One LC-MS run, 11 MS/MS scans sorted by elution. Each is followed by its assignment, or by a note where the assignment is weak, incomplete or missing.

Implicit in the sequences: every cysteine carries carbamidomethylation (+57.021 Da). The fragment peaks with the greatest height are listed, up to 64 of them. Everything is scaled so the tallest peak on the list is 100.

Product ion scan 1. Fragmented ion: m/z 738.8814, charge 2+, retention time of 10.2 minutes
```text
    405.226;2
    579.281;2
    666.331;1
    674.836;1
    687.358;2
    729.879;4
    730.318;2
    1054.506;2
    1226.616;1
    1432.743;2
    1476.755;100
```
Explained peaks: 1476.76 [prec], 729.88 [prec-H2O^2+], 405.23 [b4-H2O], 1226.62 [y11]
Top candidate: HLATPAERNPNEK
P(correct): 60%

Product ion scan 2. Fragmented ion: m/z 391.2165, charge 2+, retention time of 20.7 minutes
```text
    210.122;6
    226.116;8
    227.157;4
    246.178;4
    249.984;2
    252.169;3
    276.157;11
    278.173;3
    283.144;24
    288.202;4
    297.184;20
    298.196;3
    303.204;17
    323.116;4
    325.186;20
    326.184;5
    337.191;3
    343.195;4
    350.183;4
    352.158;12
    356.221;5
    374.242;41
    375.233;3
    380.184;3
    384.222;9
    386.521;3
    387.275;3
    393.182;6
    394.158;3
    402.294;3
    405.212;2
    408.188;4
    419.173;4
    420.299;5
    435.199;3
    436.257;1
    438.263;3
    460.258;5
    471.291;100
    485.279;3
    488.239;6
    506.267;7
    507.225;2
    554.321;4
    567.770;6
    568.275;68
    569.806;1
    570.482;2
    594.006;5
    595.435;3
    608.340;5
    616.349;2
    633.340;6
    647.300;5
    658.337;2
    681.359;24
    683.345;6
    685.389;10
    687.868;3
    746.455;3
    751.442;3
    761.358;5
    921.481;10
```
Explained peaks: 471.29 [y5], 374.24 [y4], 283.14 [a2], 325.19 [int(PAGV)], 303.20 [y3], 226.12 [int(PAG)], 408.19 [b3], 246.18 [y2]
Top candidate: FYPAGVK
P(correct): 95%
Modifications: none | Calculated monoisotopic mass: 780.4170 Da | Bonds covered: 4 of 6

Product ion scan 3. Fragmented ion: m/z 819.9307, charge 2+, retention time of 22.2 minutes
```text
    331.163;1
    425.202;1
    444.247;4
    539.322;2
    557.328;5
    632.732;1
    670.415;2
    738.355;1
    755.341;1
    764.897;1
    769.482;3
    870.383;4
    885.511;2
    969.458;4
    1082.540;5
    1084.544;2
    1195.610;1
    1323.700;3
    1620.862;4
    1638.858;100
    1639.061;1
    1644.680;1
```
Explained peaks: 1638.86 [prec], 1082.54 [y9], 557.33 [b5], 444.25 [b4], 969.46 [y8], 870.38 [y7], 769.48 [b7], 1323.70 [y11], 670.42 [b6], 539.32 [b5-H2O], 425.20 [y3], 1195.61 [y10], 331.16 [int(SDK)], 738.36 [b13-NH3^2+]
Top candidate: ISDKIIVDSKDDYK
P(correct): 90%
Modifications: none | Calculated monoisotopic mass: 1637.8512 Da | Bonds covered: 6 of 13

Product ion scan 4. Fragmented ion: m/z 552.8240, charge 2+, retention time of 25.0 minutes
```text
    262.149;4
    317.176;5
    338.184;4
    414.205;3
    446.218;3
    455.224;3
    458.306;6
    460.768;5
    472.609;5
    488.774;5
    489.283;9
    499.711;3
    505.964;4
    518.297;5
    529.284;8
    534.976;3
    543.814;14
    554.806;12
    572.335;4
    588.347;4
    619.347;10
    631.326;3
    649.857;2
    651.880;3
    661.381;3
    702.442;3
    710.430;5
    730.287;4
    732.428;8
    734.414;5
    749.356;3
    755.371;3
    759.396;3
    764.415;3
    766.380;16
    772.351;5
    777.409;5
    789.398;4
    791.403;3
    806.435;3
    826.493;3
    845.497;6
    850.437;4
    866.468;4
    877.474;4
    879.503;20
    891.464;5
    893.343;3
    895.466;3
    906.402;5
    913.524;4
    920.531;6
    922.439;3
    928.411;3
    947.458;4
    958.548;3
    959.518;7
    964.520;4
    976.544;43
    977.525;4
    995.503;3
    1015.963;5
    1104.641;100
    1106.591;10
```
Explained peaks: 976.54 [y9], 879.50 [y8], 543.81 [prec-H2O^2+], 619.35 [y6], 732.43 [y7], 959.52 [y9-NH3], 488.77 [y9^2+], 518.30 [y5], 958.55 [b9], 826.49 [b8-H2O]
Top candidate: KPFITLSGNK
P(correct): 99%
Modifications: none | Calculated monoisotopic mass: 1103.6339 Da | Bonds covered: 6 of 9 | From protein: Nicotinamide-nucleotide adenylyltransferase, NadR type (SAMN05444388_101345, A0A1M5GBS0) | Taxon: Flavobacterium johnsoniae

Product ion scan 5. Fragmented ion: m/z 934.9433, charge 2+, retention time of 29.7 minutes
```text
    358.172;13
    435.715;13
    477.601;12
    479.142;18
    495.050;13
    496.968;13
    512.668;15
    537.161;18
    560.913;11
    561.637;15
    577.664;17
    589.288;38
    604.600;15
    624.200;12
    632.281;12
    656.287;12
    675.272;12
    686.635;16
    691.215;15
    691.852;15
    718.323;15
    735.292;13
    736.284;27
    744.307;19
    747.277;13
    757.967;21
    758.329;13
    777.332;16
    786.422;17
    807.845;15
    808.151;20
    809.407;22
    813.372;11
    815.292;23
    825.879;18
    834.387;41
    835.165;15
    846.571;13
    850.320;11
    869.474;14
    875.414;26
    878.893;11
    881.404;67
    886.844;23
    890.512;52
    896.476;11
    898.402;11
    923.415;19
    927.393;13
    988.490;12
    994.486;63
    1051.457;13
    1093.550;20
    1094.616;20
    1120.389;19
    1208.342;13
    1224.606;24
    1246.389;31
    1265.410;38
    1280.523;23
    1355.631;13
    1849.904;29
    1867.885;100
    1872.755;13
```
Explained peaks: 881.40 [y7], 994.49 [y8], 589.29 [y5], 875.41 [b8], 1093.55 [y9], 718.32 [y6], 758.33 [b7-H2O], 988.49 [b9]
Top candidate: TTLSDEEVIYEEQQGK
P(correct): 90%
Modifications: none | Calculated monoisotopic mass: 1867.8687 Da | Bonds covered: 5 of 15 | From protein: Valine--tRNA ligase (valS, A0A1M5NIA2) | Taxon: Flavobacterium johnsoniae

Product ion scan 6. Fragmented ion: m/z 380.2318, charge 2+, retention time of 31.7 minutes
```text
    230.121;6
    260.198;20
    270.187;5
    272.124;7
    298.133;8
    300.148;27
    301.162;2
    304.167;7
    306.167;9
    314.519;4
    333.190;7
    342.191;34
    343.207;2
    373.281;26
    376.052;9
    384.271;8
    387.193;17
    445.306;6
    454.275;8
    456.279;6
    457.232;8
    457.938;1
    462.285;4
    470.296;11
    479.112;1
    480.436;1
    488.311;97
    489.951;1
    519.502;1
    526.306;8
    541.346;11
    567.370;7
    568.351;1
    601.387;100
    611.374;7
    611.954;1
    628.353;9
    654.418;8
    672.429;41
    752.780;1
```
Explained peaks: 601.39 [y5], 488.31 [y4], 672.43 [y6], 373.28 [y3], 260.20 [y2], 387.19 [b4], 470.30 [y4-H2O], 654.42 [y6-H2O]
Top candidate: SAIDILK
P(correct): 70%
Close rivals: SALDILK [30%]

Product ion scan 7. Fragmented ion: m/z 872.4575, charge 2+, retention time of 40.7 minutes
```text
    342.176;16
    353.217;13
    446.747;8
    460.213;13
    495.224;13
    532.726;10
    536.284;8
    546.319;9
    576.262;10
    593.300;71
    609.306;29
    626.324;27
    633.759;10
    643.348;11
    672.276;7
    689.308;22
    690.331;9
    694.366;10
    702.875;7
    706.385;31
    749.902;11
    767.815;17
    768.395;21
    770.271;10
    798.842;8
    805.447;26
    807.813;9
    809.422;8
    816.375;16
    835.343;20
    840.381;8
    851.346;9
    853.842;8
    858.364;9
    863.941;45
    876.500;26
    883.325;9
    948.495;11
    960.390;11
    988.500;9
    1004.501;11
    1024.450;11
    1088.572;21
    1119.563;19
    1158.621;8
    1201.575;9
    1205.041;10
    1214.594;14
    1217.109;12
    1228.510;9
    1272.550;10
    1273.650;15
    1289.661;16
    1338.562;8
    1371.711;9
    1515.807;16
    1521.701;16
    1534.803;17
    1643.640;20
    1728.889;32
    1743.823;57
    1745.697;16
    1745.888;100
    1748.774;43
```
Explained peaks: 593.30 [y7], 863.94 [prec-NH3^2+], 706.39 [y8], 609.31 [b6-NH3], 626.32 [b6], 876.50 [y10], 805.45 [y9], 1515.81 [y17], 342.18 [b3], 495.22 [b5-H2O], 749.90 [y17-NH3^2+], 536.28 [y6]
Top candidate: NNLNGLNGAAVLGGGFGAK
P(correct): 90%
Modifications: none | Calculated monoisotopic mass: 1742.9064 Da | Bonds covered: 8 of 18 | From protein: Outer membrane receptor proteins, mostly Fe transport (SAMN05444388_102258, A0A1M5IUG1) | Taxon: Flavobacterium johnsoniae

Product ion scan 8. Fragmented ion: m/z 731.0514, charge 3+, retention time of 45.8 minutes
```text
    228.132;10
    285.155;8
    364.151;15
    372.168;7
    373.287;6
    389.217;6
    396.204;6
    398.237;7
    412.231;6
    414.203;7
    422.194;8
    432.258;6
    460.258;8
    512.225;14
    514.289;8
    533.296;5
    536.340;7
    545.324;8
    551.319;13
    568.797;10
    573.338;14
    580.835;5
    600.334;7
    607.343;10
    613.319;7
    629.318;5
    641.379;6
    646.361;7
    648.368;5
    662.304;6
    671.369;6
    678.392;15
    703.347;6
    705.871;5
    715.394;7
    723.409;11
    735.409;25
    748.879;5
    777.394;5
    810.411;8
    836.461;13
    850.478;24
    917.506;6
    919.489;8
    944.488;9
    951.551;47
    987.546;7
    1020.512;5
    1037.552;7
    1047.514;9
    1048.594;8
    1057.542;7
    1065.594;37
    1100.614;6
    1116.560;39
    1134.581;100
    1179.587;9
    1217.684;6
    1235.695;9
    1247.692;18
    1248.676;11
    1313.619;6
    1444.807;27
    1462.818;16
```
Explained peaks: 1134.58 [y11], 1116.56 [y11-H2O], 735.41 [y7], 1247.69 [y12], 678.39 [y6], 573.34 [b6], 836.46 [y8], 944.49 [b10], 460.26 [b5], 1037.55 [y10], 432.26 [a5], 389.22 [b4], 1020.51 [y10-NH3]
Top candidate: AVAFAIADGQLPSNTGAGYVIR
P(correct): 90%
Modifications: none | Calculated monoisotopic mass: 2190.1433 Da | Bonds covered: 9 of 21 | From protein: Alanine--tRNA ligase (alaS, A5FIP9) | Taxon: Flavobacterium johnsoniae
Likely co-fragmented peptide: NLGLNTTVNYILK/2 at m/z 731.92, with 228.13 [b2], 285.16 [b3], 398.24 [b4], 536.34 [y4], 951.55 [y8], 1065.59 [y9], 1235.70 [y11]

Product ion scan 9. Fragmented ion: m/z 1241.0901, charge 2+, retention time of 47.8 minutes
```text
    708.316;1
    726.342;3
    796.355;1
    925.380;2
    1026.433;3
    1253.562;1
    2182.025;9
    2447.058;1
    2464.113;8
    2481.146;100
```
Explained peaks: 2481.15 [prec], 2182.03 [y18], 1026.43 [y8], 726.34 [b7], 925.38 [y7], 1253.56 [y10]
Top candidate: NANPETVQNFINLTENCEFAR
P(correct): 90%
Modifications: only the fixed ones | Calculated monoisotopic mass: 2480.1390 Da | Bonds covered: 5 of 20 | From protein: Oxygen tolerance (SAMN05444388_10993, A0A1M5S1N8) | Taxon: Flavobacterium johnsoniae

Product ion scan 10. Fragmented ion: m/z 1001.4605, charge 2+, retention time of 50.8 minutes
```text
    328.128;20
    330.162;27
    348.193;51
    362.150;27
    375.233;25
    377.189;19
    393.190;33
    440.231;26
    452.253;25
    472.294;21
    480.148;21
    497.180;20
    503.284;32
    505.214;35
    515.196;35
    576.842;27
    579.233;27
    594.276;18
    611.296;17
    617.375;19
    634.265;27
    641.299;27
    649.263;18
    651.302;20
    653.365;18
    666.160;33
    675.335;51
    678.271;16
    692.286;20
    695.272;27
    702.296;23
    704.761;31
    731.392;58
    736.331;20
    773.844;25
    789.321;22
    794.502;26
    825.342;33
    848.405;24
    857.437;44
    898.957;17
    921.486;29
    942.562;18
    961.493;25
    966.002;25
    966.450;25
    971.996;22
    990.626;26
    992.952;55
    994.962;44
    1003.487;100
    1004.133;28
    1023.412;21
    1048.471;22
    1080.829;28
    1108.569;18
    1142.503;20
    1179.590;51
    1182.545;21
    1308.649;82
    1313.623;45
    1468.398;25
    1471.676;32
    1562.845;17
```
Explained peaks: 731.39 [y6], 992.95 [prec-NH3^2+], 1179.59 [y10], 515.20 [b5-NH3], 503.28 [y4], 695.27 [b6], 961.49 [y8], 848.41 [y14-H2O^2+], 1023.41 [b9-H2O], 1142.50 [b10], 328.13 [b4-H2O], 1108.57 [y9]
Top candidate: SSNGWYQAFTEDIQDIK
P(correct): 90%
Modifications: none | Calculated monoisotopic mass: 2000.9116 Da | Bonds covered: 7 of 16 | From protein: Alpha/beta hydrolase fold protein (Fjoh_3105, A5FF96) | Taxon: Flavobacterium johnsoniae

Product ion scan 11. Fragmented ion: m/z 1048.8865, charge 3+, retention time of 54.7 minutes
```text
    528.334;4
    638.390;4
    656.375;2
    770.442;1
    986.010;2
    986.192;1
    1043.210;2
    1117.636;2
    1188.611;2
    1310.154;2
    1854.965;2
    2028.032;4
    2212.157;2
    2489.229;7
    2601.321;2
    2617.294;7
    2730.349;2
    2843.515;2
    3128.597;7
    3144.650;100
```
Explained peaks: 3144.65 [prec], 2489.23 [y23], 2617.29 [y24], 2028.03 [y18], 638.39 [b6-H2O], 528.33 [b5], 1043.21 [prec-NH3^3+], 1117.64 [b11], 2212.16 [y20], 2730.35 [y25], 986.01 [y17^2+], 2843.52 [y26], 986.19 [y27^3+], 770.44 [b8]
Top candidate: TSLLLQGGYALGDVPLTHLYNTMPNNLTK
P(correct): 90%
Modifications: none | Calculated monoisotopic mass: 3143.6325 Da | Bonds covered: 9 of 28 | From protein: CarboxypepD_reg-like domain-containing protein (SAMN05444388_11198, A0A1M5TEN5) | Taxon: Flavobacterium johnsoniae

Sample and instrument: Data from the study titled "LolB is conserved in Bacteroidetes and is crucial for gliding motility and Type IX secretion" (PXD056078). In terms of species, the sample is from Flavobacterium johnsoniae. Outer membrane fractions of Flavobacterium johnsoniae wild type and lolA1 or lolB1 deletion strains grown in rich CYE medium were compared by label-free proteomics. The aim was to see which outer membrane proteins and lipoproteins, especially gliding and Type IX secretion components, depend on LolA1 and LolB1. The protein sample was treated with trypsin for digestion. Acquired on timsTOF Pro.